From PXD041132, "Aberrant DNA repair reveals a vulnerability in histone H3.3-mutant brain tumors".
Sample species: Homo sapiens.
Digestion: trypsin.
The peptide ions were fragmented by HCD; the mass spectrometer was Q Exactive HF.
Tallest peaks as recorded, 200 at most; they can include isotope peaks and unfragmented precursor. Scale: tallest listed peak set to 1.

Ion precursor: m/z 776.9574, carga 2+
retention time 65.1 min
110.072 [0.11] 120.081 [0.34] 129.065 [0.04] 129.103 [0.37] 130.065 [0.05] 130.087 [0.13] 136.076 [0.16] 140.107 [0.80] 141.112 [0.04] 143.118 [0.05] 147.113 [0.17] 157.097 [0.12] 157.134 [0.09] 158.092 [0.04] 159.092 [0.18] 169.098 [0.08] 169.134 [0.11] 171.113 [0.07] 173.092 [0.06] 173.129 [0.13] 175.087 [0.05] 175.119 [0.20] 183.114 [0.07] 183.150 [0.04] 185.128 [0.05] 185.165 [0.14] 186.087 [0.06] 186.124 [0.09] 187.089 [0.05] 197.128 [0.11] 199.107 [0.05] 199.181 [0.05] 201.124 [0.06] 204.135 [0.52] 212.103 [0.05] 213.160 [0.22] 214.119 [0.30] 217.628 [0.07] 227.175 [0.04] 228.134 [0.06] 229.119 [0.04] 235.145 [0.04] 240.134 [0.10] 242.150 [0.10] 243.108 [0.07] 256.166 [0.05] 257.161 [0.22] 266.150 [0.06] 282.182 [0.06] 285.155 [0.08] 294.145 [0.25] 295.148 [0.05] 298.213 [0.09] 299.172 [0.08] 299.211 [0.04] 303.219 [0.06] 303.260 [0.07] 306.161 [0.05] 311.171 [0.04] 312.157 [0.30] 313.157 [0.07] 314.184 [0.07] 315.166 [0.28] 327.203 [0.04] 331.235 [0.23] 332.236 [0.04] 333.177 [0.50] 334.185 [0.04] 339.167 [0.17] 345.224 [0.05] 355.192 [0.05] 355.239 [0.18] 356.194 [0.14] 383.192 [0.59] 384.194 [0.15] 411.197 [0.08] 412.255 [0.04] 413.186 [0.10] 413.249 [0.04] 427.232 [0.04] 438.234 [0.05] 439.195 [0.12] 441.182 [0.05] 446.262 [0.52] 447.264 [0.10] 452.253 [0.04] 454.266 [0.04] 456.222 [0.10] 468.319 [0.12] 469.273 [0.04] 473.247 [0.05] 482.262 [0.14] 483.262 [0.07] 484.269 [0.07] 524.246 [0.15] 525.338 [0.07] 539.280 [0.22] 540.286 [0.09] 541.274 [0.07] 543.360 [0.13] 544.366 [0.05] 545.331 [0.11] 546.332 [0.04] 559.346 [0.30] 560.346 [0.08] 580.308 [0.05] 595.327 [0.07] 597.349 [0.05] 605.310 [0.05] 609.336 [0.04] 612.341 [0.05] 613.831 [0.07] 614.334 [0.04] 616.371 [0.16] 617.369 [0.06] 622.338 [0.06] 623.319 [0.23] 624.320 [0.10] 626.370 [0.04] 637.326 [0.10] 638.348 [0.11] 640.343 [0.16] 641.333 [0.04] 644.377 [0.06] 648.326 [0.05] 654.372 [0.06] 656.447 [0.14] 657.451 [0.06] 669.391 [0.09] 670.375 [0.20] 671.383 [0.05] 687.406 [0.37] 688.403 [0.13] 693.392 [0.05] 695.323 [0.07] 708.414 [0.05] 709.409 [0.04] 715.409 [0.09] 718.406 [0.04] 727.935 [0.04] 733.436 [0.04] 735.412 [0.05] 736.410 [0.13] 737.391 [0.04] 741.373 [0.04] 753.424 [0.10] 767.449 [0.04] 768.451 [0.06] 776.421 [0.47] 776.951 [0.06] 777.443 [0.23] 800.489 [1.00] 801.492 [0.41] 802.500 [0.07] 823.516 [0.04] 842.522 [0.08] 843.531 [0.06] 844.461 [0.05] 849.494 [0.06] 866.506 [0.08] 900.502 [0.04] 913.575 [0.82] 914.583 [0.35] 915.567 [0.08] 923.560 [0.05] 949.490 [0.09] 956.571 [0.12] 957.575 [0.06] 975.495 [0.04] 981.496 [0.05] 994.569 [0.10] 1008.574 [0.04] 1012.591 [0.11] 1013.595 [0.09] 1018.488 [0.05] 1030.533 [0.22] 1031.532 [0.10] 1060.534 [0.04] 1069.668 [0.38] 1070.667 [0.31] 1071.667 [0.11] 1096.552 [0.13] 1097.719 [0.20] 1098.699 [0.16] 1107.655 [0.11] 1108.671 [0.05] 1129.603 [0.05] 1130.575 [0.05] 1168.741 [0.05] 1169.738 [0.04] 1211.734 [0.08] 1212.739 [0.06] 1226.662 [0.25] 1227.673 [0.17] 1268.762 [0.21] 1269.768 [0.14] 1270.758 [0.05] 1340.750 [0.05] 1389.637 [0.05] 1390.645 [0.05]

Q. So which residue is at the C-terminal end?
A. Lysine (K)

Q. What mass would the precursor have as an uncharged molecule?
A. Taking the proton mass 1.00728 off the m/z and then multiplying by 2 gives 1551.900 Da.

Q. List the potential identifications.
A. VGGAGNK[Propionyl]IIQLIEGK
Chance of being right: 90%

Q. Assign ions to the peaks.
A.
y1+ 147.113
y2+ 204.135
y3+ 333.177
y4+ 446.262
y5+ 559.346
y6+ 687.406
y7+ 800.489
y8+ 913.575
y10+ 1211.734
y11+ 1268.762
b2+ 157.097
b3+ 214.119
b4+ 285.155
b6+ 456.222
b7+ 640.343
b8+ 753.424
b9+ 866.506
b10+ 994.569
b11+ 1107.655
y1-NH3+ 130.087
y3-H2O+ 315.166
y6-H2O+ 669.391
y6-NH3+ 670.375
y11-NH3++ 626.370
b6-NH3+ 439.195
b7-H2O+ 622.338
b7-NH3+ 623.319
b8-H2O+ 735.412
b11-H2O++ 545.331
a2+ 129.103
a3+ 186.124
a4+ 257.161
p-NH3++ 768.451
internal GA 129.065
internal GGA 186.087
internal II-CO 199.181
internal II 227.175
internal IQ 242.150
internal AGN 243.108
internal K[Propionyl]I 298.213
internal NK[Propionyl] 299.172
internal GNK[Propionyl] 356.194
internal NK[Propionyl]I 412.255
internal AGNK[Propionyl] 427.232
internal IIQL 468.319
internal NK[Propionyl]II 525.338
y4+ isotope 447.264
y5+ isotope 560.346
b7-NH3+ isotope 624.320
y6-NH3+ isotope 671.383
y7+ isotope 801.492
y7+ 2nd isotope 802.500
y8+ isotope 914.583
y10+ isotope 1212.739
y11+ isotope 1269.768